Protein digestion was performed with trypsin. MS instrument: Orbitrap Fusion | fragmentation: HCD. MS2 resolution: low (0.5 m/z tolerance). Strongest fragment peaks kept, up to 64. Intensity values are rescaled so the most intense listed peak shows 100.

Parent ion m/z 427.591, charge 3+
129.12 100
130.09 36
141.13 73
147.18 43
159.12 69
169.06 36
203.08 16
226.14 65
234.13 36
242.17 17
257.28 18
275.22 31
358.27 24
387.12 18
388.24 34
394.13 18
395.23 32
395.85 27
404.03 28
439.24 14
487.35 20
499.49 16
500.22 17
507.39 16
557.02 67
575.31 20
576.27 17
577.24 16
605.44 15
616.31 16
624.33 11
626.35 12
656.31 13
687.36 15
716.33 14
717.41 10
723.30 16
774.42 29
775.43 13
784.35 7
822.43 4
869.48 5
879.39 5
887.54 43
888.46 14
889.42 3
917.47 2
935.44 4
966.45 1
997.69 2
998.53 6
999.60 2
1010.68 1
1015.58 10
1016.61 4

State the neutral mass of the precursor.
1279.751 Da, calculated as (m/z − 1.00728) × 3.

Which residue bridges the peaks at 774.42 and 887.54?
A residue mass of 113.08, that of leucine or isoleucine (L/I), matches the observed gap of 113.12.

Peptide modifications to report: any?
No, none to report.

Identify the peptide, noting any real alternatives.
APPQISAEVLKK
ID confidence: 0.99

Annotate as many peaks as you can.
129.12: y1-H2O, 141.13: a2, 557.02: y10 2+, 887.54: y8, 147.18: y1, 169.06: b2, 388.24: y3, 275.22: y2, 774.42: y7, 404.03: y11 3+, 487.35: y4, 394.13: b4, 507.39: b5, 616.31: y5, 499.49: y9-H2O 2+, 687.36: y6, 605.44: y11 2+, 888.46: y8 13C, 775.43: y7 13C, 1015.58: y9, 998.53: y9-NH3, 869.48: y8-H2O, 1016.61: y9 13C, 999.60: y9-NH3 13C

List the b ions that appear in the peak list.
b2, b4 and b5.

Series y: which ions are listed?
y1, y2, y3, y4, y5, y6, y7, y8, y9, y10 and y11.